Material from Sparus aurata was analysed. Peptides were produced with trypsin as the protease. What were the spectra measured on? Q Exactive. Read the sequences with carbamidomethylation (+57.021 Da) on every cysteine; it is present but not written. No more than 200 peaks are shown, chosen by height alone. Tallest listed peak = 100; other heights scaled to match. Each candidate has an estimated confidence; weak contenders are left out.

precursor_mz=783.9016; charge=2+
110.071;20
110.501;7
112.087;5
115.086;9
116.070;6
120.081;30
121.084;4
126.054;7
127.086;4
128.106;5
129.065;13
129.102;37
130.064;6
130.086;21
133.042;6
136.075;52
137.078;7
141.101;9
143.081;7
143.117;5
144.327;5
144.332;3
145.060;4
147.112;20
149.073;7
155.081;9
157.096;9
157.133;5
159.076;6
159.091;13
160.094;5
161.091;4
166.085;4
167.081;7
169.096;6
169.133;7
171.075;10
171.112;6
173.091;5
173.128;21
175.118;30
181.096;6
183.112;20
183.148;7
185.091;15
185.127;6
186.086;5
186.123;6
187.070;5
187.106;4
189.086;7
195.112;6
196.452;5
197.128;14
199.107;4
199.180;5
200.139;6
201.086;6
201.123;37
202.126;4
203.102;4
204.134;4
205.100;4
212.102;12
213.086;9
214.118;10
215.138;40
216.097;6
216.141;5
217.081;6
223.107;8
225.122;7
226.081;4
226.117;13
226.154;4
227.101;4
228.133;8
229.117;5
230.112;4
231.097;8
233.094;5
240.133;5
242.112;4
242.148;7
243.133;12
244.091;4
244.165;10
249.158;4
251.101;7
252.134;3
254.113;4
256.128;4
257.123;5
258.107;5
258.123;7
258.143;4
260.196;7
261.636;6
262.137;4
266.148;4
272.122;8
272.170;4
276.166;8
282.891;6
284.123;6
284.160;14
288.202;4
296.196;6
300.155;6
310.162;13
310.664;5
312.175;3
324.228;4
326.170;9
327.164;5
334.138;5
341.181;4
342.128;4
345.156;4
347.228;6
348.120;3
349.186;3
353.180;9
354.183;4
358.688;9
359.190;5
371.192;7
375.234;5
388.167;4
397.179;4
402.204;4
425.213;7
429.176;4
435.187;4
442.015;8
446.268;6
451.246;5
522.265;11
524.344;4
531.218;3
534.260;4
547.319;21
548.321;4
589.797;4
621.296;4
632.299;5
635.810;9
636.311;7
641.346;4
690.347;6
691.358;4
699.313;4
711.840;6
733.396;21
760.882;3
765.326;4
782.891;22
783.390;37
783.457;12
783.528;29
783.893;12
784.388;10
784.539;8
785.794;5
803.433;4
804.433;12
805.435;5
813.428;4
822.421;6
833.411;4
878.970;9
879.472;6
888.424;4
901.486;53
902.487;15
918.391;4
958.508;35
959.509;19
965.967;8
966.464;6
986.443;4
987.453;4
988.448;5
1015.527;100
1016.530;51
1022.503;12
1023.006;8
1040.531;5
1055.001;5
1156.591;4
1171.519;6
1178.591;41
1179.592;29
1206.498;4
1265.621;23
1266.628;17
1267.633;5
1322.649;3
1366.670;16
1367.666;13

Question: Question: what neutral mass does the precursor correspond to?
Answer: From (m/z − 1.00728) × 2 we get 1565.789 Da.

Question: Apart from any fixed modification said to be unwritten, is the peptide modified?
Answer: No modification to report.

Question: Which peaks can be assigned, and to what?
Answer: 175.118 y1, 288.202 y2, 375.234 y3, 446.268 y4, 547.319 y5, 733.396 y6, 804.433 y7, 901.486 y8, 451.246 y8++, 958.508 y9, 1015.527 y10, 1178.591 y11, 589.797 y11++, 1265.621 y12, 1366.670 y13, 201.123 b2, 183.112 b2-H2O, 284.160 b3-H2O, 371.192 b4-H2O, 173.128 a2, 783.893 precursor++, 127.086 internal GP-CO, 141.101 internal PA-CO, 155.081 internal GP, 159.076 internal AS, 161.091 internal TS-CO, 169.096 internal PA, 171.075 internal TS-H2O, 173.091 internal TA, 185.091 internal TT-H2O, 189.086 internal TS, 203.102 internal TT, 212.102 internal GGP, 223.107 internal SY-CO, 226.117 internal GPA, 251.101 internal SY, 258.123 internal AW, 112.087 immonium R-NH3, 136.075 immonium Y, 159.091 immonium W, 137.078 immonium Y iso1, 202.126 b2 iso1, 548.321 y5 iso1, 784.388 precursor++ iso1, 805.435 y7 iso1, 902.487 y8 iso1, 959.509 y9 iso1, 1016.530 y10 iso1, 1179.592 y11 iso1, 1266.628 y12 iso1, 1267.633 y12 iso2, 1367.666 y13 iso1

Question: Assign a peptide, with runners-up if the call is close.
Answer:
1) VTTSYGGPAWTASLR [99%]